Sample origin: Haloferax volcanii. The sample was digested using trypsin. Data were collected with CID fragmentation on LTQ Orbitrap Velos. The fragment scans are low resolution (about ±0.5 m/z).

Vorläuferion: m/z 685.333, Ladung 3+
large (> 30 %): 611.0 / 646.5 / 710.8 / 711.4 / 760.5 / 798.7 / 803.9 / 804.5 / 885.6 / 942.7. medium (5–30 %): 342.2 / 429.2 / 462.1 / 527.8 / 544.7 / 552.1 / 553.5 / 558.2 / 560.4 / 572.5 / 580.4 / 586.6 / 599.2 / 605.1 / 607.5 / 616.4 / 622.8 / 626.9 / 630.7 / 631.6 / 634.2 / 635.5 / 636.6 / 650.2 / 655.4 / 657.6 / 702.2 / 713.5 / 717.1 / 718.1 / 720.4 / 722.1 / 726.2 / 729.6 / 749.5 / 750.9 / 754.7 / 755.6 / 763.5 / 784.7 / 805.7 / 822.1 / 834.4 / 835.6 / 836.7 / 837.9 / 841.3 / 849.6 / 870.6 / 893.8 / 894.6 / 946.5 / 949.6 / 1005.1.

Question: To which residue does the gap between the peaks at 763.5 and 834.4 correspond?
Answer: Gap: 70.9 | Match: alanine (A) | Residue mass: 71.0

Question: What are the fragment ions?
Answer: 553.5 y10(2+), 611.0 y11(2+), 646.5 y12(2+), 710.8 y13(2+), 760.5 y14(2+), 803.9 y15(2+), 885.6 y16(2+), 942.7 y17(2+), 634.2 b6, 763.5 b7, 834.4 b8, 949.6 b9, 616.4 b6-18, 572.5 b11-18(2+)

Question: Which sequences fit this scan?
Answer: GINYSVEADPDTTAKGM[Oxidation]LR [99%]

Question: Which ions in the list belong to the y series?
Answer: y10, y11, y12, y13, y14, y15, y16 and y17.

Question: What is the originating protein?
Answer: Large ribosomal subunit protein uL22 (rpl22, A0A558GB36), residues 2 to 20.

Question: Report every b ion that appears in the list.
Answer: b6, b7, b8 and b9.

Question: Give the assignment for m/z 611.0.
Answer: m/z 611.0 = y11(2+); the last 11 residues (DPDTTAKGMLR), charge 2+.